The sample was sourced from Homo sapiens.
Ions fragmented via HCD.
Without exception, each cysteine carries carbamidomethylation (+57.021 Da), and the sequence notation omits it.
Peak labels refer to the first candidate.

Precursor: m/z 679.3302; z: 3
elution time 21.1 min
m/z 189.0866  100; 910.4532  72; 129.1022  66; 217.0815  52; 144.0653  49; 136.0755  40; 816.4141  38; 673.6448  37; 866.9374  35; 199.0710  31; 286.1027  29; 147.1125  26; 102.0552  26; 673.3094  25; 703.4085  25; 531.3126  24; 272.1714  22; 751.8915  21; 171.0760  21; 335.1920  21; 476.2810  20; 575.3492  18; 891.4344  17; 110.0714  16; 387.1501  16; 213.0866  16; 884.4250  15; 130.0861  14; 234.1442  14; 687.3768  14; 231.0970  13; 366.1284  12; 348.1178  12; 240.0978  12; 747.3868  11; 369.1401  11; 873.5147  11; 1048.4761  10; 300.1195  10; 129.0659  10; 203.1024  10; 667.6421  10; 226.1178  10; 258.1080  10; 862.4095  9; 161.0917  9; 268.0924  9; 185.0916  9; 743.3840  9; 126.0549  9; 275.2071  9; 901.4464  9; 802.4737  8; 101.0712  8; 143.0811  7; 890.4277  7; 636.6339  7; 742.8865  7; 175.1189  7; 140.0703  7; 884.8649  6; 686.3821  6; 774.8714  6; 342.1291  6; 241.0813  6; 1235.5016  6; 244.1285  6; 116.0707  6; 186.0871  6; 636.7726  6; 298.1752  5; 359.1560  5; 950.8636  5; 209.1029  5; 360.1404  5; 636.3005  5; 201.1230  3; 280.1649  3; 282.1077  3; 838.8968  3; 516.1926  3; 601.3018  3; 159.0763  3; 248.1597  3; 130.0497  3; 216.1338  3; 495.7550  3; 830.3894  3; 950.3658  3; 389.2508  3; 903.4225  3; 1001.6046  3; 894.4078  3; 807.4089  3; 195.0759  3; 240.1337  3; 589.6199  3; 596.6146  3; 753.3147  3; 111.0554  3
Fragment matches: y1+ +K (147.1125), y2+ +K (275.2071), y3+ +N (389.2508), y4+ +S (476.2810), y5+ +V (575.3492), y6+ +Q (703.4085), y7+ +V (802.4737), y8+ +A (873.5147), y9+ +K (1001.6046), y12++ +QED (687.3768), y13++ +E (751.8915), y14++ +E (816.4141), y15++ +T (866.9374), y16++ +S (910.4532), b2+ +DT (217.0815), y1-H2O+ (129.1022), y1-NH3+ (130.0861), y6-NH3+ (686.3821), y13-H2O++ (742.8865), y13-NH3++ (743.3840), y14-H2O++ (807.4089), y16-H2O++ (901.4464), b2-H2O+ (199.0710), b3-H2O+ (286.1027), b4-H2O+ (387.1501), b5-H2O+ (516.1926), a2+ (189.0866), internal TE-CO (203.1024), internal TE-H2O (213.0866), internal DK-CO (216.1338), internal TE (231.0970), internal EQ-H2O (240.0978), internal DK (244.1285), internal EQ (258.1080), internal TEE-H2O (342.1291), internal TEE (360.1404), imm(Q) (101.0712), imm(E) (102.0552)
First choice: DTSTEEQEDKAVQVSNKK
Posterior probability: 0.99
Modifications: none
Elemental formula: C82H138N24O36